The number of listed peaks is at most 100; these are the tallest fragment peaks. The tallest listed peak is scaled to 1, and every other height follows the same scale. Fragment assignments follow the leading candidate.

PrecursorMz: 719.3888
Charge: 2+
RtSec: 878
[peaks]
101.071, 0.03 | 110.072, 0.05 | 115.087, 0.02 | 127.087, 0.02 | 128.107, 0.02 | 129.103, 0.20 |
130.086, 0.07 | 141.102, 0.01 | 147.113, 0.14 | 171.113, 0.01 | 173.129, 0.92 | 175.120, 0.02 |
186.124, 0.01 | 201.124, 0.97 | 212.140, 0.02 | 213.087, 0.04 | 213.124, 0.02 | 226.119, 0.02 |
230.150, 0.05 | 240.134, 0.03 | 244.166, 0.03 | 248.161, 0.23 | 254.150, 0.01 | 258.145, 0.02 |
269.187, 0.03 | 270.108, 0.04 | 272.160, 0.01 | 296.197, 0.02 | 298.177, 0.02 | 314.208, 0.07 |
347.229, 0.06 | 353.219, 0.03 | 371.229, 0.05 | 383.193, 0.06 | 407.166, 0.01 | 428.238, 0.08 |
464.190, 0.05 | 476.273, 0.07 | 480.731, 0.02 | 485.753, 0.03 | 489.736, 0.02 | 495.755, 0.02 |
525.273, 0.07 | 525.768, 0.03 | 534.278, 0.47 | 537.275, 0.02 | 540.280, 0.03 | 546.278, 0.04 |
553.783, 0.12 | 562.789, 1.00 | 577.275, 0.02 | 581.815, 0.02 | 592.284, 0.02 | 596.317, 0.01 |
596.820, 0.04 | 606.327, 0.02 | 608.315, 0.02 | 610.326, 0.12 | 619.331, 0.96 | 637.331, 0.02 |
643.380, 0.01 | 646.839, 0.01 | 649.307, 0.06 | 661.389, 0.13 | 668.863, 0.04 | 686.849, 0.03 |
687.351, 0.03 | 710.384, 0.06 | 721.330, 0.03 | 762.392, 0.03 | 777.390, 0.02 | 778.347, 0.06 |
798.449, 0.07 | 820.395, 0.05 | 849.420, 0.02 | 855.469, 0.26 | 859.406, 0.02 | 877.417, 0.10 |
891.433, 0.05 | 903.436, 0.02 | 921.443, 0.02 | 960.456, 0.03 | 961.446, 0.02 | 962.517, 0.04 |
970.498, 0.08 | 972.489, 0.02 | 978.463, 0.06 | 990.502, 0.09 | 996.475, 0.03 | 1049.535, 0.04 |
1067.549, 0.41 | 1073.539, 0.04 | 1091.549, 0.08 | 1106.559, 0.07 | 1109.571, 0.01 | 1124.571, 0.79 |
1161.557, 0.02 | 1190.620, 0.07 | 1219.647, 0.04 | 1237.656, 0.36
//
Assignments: 562.789 y10++, 201.124 b2, 619.331 y11++, 173.129 a2, 1124.571 y10, 534.278 y9++, 1067.549 y9, 1237.656 y11, 855.469 y7, 248.161 y2, 129.103 y1-H2O, 147.113 y1, 661.389 y5, 610.326 y11-H2O++, 553.783 y10-H2O++, 1091.549 b10, 428.238 y7++, 970.498 y8, 476.273 y4, 314.208 b3, 130.086 y1-NH3, 525.273 y9-H2O++, 1190.620 b11, 798.449 y6, 1106.559 y10-H2O, 710.384 parent-H2O++, 347.229 y3, 383.193 int IGPD, 230.150 y2-H2O, 371.229 b4, 110.072 imm H, 1219.647 y11-H2O, 213.087 int PD, 1049.535 y9-H2O, 668.863 y12++, 546.278 b10++, 270.108 int GPD, 1073.539 b10-H2O, 525.768 y9-NH3++, 485.753 y8++, 353.219 b4-H2O, 721.330 int PDGHK[+57.0215]E, 296.197 b3-H2O, 592.284 int PDGHK[+57.0215], 537.275 b10-H2O++, 637.331 b12-H2O++, 777.390 b8, 407.166 int PDGH, 643.380 y5-H2O, 171.113 int IG
Proposed peptides: {"TVIGPDGHK[+57.0215]EVTK": 0.90}
Modifications: carbamidomethylation on K9
Chemical formula: C62H104N18O21
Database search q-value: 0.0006

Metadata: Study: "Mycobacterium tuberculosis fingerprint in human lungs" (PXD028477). The study covers Homo sapiens and Mycobacterium tuberculosis H37Rv. Sample conditions: material: exhaled breath condensate; extract: total protein, trypsin digest. Protein cleavage by trypsin. Measured on Q Exactive HF-X.